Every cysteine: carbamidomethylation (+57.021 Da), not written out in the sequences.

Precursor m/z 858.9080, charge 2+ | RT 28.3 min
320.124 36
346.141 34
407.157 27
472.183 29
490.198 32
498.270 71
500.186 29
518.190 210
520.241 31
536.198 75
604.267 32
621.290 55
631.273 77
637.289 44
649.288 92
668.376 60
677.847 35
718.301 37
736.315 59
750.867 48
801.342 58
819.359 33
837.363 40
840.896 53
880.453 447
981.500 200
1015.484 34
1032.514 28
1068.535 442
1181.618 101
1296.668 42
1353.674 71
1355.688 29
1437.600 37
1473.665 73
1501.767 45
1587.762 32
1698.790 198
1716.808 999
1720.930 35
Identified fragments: y10 = 1068.535 | y11 = 1181.618 | b3 = 407.157 | b4 = 536.198 | b5 = 649.288 | b4-H2O = 518.190 | b5-H2O = 631.273 | a5 = 621.290 | prec = 1716.808
ID: YENELALHQSVEADV
Est. probability: 0.60
Other possibilities: other, probability 0.40

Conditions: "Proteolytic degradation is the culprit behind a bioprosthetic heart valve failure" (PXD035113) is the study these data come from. Taxon: Homo sapiens. The digestion used trypsin. The peptides were measured on maXis.